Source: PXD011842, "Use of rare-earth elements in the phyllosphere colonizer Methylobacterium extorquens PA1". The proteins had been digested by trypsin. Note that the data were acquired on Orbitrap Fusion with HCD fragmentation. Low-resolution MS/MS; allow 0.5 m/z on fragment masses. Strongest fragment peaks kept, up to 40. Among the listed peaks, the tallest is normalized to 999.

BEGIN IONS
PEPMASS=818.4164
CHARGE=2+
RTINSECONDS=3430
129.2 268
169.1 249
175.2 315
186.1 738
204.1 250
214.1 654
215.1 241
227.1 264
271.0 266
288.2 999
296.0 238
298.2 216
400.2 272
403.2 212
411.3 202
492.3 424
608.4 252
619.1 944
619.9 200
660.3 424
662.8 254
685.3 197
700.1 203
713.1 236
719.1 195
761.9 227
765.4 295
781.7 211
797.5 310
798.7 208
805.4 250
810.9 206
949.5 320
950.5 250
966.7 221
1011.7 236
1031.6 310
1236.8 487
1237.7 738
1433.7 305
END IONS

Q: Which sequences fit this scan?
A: NVGEPGATLHWADLR, very strong

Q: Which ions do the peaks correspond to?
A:
y1: 175.2
y2: 288.2
y3: 403.2
y5: 660.3
y6: 797.5
y8: 1011.7
y11: 1236.8
y11^2: 619.1
y14^2: 761.9
b2: 214.1
b3: 271.0
b4: 400.2
a2: 186.1
b7-17 or b12-18^2: 608.4

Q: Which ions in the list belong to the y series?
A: y1, y2, y3, y5, y6, y8, y11 and y14.